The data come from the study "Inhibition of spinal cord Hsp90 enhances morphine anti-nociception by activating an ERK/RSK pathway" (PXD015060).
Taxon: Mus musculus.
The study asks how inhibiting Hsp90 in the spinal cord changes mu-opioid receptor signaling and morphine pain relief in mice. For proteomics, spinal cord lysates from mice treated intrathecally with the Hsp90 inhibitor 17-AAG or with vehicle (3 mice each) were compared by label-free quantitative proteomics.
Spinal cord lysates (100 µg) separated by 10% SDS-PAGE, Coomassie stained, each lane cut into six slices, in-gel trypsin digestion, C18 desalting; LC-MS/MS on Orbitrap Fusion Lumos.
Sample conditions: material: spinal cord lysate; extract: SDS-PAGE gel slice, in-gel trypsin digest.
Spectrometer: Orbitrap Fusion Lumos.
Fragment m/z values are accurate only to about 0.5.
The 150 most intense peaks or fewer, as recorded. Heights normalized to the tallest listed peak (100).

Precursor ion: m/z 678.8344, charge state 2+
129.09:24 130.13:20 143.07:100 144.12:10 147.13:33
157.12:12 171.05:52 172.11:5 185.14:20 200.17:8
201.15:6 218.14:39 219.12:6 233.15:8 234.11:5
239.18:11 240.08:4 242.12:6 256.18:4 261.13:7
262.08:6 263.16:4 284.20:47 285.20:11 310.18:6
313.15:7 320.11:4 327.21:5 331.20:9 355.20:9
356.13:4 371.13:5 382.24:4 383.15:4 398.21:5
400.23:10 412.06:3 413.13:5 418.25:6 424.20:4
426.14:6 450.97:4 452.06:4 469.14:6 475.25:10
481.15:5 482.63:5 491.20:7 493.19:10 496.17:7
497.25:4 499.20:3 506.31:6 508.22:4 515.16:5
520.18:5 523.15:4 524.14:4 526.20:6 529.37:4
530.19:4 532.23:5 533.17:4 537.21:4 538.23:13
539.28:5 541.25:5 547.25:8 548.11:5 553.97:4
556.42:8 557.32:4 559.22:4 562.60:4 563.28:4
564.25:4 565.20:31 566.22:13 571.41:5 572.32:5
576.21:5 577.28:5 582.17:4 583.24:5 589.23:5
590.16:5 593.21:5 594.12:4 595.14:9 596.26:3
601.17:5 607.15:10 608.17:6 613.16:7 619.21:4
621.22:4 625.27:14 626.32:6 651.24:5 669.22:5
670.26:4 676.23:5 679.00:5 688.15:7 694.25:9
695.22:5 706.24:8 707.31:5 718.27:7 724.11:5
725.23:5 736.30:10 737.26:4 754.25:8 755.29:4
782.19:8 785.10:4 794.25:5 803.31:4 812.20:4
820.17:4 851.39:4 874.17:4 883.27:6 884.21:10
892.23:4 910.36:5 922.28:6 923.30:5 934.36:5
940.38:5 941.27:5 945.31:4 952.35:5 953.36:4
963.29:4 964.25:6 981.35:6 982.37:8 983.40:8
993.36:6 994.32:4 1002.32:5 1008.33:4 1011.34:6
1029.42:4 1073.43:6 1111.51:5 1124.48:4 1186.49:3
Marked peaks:
147.13	y(1)
418.25	y(3)
565.20	y(4)
803.31	y(6)
1073.43	y(9)
1186.49	y(10)
284.20	b(2)
355.20	b(3)
625.27	b(6)
129.09	y(1)-H2O
400.23	y(3)-H2O
547.25	y(4)-H2O
694.25	b(7)-H3PO4
143.07	a(1)
256.18	a(2)
327.21	a(3)
566.22	y(4) M+1
626.32	b(6) M+1
Candidate sequences: {"K[Acetyl]LAQAAS[Phospho]M[Oxidation]K[Acetyl]TK": "low", "[Acetyl]-KLAQAAS[Phospho]M[Oxidation]K[Acetyl]TK": "low"}
Localization is not certain.
Neutral mass: 1355.654 Da